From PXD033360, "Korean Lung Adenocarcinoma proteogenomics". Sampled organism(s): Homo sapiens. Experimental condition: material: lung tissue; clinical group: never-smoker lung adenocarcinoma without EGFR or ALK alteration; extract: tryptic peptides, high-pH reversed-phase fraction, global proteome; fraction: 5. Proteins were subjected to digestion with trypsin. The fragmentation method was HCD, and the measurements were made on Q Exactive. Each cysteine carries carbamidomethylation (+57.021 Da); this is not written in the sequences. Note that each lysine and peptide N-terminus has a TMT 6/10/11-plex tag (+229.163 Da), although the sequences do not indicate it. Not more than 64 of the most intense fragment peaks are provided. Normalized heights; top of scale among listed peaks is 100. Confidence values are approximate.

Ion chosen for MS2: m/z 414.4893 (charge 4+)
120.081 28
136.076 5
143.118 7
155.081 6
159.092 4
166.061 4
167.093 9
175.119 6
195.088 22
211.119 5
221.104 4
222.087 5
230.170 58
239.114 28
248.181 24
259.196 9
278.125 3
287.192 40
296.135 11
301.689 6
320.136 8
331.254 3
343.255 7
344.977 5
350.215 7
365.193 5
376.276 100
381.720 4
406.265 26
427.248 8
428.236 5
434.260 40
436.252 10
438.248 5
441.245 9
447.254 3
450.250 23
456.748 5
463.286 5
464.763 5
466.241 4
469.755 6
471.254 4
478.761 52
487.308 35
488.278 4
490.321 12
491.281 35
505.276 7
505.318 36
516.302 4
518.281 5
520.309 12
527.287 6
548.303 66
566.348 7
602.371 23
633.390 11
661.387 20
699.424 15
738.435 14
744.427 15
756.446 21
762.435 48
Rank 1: GFGGITHGPPEK
Posterior probability: 0.99
Mods: only the fixed ones
Elemental formula: C70[13C]8H121N17[15N]2O20
Calculated monoisotopic mass: 1653.9244 Da
Backbone bonds with an ion: 11 of 11
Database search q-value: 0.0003
Protein match: Very long-chain specific acyl-CoA dehydrogenase, mitochondrial (ACADVL, P49748)
Residues: 287-298
Organism: Homo sapiens
Peak labels:
m/z 376.276: y1
m/z 548.303: b4
m/z 230.170: intact tag
m/z 478.761: b8++
m/z 762.435: b6
m/z 287.192: b1
m/z 434.260: b2
m/z 505.318: y2
m/z 487.308: y2-H2O
m/z 491.281: b3
m/z 120.081: imm F
m/z 239.114: internal TH
m/z 406.265: a2
m/z 450.250: b7++
m/z 602.371: y3
m/z 195.088: internal HG
m/z 756.446: y5
m/z 661.387: b5
m/z 744.427: b6-H2O
m/z 699.424: y4
m/z 738.435: y5-H2O
m/z 520.309: a4
m/z 296.135: internal THG
m/z 633.390: a5
m/z 259.196: a1
m/z 167.093: internal HG-CO
m/z 441.245: b7-H2O++
m/z 350.215: y4++
m/z 301.689: y3++
m/z 527.287: b9++
m/z 469.755: b8-H2O++
m/z 155.081: internal GP
m/z 438.248: y6-H2O++
m/z 518.281: b9-H2O++
m/z 211.119: internal TH-CO
m/z 463.286: a3
m/z 221.104: internal TH-H2O
m/z 278.125: internal THG-H2O
m/z 447.254: y6++